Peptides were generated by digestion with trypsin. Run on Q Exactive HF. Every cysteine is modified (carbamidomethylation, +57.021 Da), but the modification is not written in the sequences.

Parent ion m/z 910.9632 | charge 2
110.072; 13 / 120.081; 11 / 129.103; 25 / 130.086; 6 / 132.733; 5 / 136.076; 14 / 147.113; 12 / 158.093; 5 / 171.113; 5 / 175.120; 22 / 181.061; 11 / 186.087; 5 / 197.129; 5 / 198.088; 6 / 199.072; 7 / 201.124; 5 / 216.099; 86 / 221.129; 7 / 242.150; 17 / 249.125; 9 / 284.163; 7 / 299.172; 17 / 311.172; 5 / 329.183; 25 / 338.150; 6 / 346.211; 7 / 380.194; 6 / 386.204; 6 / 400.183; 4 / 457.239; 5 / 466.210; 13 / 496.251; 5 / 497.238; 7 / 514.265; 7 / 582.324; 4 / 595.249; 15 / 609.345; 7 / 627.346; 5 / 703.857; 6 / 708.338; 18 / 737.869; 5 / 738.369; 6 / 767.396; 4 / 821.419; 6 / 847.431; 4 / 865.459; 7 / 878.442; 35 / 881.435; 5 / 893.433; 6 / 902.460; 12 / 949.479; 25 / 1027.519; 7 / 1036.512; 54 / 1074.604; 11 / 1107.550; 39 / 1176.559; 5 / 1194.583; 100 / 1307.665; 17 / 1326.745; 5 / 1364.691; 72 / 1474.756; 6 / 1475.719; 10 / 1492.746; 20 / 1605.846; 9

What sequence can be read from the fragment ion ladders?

The neutral mass of the precursor (m/z 910.9632, 2+) is 1819.912 Da.

y ions, from the C-terminus, starting at water plus a proton (19.018):
y1 175.120: +156.102 = R
y2 338.150: +163.030 = M(+31.99)
y3 466.210: +128.060 = Q
y4 595.249: +129.039 = E
y5 708.338: +113.089 = L/I
y6 821.419: +113.081 = L/I
y7 878.442: +57.023 = G
y8 949.479: +71.037 = A
y9 1036.512: +87.033 = S
y10 1107.550: +71.038 = A
y11 1194.583: +87.033 = S
y12 1307.665: +113.082 = L/I
y13 1364.691: +57.026 = G
y14 1492.746: +128.055 = Q
Remaining mass between the last y ion and MH+: 328.17 = unidentified residues

Starting from a proton (1.007), the b series reads from the N-terminus:
b2 216.099: +215.092 = a gap consistent with N + T, or Q + S
b3 329.183: +113.084 = L/I
b4 457.239: +128.056 = Q
b5 514.265: +57.026 = G
b6 627.346: +113.081 = L/I

Result: <gap 215.092>LQGLSASAGLLEQM[Dioxidation]R, incomplete where a mass is shown. Mass does not tell L from I, so L stands for either.

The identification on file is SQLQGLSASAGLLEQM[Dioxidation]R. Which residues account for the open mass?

- SQ: calculated 215.091, observed 215.092
Total: 1819.910 Da calculated, 1819.912 Da from the precursor.

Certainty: 0.90
Ion assignments: 1194.583 y11; 216.099 b2; 1364.691 y13; 1036.512 y9; 1107.550 y10; 878.442 y7; 329.183 b3; 949.479 y8; 175.120 y1; 1492.746 y14; 708.338 y5; 1307.665 y12; 299.172 internal LQG; 242.150 internal QL; 595.249 y4; 466.210 y3; 902.460 precursor-NH3++; 1475.719 y14-NH3; 514.265 b5; 199.072 b2-NH3; 497.238 b5-NH3; 338.150 y2; 386.204 internal QGLS; 821.419 y6; 198.088 b2-H2O; 738.369 y14-NH3++; 201.124 internal LS; 311.172 b3-H2O; 737.869 y14-H2O++; 496.251 b5-H2O; 457.239 b4; 186.087 internal QG; 171.113 internal GL; 158.093 y1-NH3; 627.346 b6